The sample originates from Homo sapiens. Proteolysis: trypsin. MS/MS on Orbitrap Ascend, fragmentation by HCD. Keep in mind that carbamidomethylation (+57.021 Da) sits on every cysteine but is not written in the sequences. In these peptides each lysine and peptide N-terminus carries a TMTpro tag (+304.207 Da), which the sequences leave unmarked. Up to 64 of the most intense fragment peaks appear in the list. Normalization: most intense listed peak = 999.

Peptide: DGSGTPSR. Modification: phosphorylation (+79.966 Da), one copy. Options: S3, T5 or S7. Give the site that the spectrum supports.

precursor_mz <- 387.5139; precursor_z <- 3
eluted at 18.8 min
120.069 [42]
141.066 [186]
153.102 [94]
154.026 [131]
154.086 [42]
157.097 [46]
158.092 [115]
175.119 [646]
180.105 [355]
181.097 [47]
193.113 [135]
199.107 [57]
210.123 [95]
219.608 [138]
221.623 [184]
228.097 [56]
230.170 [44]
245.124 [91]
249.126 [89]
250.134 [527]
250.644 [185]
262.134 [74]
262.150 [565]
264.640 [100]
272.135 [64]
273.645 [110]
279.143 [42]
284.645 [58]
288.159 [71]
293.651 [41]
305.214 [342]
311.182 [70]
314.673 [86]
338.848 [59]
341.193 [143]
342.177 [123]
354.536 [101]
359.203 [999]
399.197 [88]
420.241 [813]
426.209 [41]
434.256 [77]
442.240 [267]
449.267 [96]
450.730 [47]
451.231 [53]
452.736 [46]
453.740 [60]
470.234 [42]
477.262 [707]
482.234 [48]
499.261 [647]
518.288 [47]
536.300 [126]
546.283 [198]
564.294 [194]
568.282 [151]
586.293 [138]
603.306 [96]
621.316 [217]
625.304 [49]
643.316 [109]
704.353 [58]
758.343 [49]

The modified site is T5, giving DGSGT[+79.9663]PSR. ion(s): b3 at 564.294 and b4 at 621.316 | fits: T5 | does not fit: S3. Ion(s) y3²⁺ at 180.105, y2 at 262.150 and y3 at 359.203: match for T5, no match for S7.

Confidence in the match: near certain
Fragment ions:
158.092	y1-NH3
175.119	y1
180.105	y3²⁺
221.623	y4-H3PO4²⁺
245.124	y2-NH3
250.134	y5-H3PO4²⁺
262.150	y2
293.651	y6-H3PO4²⁺
305.214	whole tag
341.193	y3-H2O
342.177	y3-NH3
359.203	y3
420.241	b1
442.240	y4-H3PO4
449.267	a2
477.262	b2
499.261	y5-H3PO4
536.300	a3
546.283	b3-H2O
564.294	b3
586.293	y6-H3PO4
603.306	b4-H2O
621.316	b4
643.316	y7-H3PO4
704.353	b5-H3PO4